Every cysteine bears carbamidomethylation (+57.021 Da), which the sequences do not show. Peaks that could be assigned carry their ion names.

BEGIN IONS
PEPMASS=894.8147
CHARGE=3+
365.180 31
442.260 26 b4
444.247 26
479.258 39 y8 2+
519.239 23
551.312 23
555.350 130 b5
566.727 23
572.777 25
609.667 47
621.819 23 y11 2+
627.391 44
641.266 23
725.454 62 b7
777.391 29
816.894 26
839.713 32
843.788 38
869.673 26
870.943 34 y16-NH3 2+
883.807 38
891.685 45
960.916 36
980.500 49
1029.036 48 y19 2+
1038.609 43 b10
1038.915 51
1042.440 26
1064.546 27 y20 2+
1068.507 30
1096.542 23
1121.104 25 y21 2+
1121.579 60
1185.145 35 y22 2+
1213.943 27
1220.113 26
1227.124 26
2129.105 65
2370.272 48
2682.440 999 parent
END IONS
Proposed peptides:
1. AIEKLAVEALSSLDGDLSGRYYALK	90%
Modifications: none; Error: -2.0 ppm; Cleavages seen: 8 of 24; Organism: Mus musculus

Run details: The sample material stems from Mus musculus. The sample: material: sperm from caudal epididymis; time: 8 weeks old; multiplexed genotypes: Tmem232 knockout and wild type. The peptides result from digestion with trypsin. Acquired on timsTOF Pro. These are deconvoluted peaks, so an ion of higher charge, the precursor included, can appear at its 1+ m/z.